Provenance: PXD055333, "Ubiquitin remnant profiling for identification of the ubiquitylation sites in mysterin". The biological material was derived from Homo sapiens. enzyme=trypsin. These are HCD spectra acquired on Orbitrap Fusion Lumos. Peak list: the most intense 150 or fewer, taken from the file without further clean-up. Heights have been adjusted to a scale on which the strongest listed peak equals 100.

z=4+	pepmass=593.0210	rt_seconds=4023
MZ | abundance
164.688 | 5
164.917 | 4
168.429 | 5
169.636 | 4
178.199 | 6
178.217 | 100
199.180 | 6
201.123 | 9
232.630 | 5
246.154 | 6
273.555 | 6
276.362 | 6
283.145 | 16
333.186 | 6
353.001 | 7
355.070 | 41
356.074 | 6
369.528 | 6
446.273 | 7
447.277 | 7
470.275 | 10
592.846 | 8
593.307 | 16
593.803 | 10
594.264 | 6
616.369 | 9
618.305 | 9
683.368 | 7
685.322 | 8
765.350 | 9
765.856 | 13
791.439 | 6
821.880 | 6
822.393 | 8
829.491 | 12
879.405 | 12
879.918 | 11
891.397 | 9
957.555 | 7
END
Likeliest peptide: YFDSVDIC(+57.02)K(+114.04)VHSDWQEAR [0.90]
Formula: C103H149N29O34S; Precursor error: +0.3 ppm; Bond coverage: 6 of 17; From protein: Calpain-15 (CAPN15, O75808); Species: Homo sapiens; Measured neutral mass: 2368.055 Da; Residues the ladder does not order: Y1-V5, K9-H11, S12-E16, A17-R18
Assignments: a2 = 283.145, y11++ iso1 = 765.856, y13++ = 879.405, y11++ = 765.350, y7 = 891.397, y10++ = 685.322, y2 = 246.154, y12++ = 821.880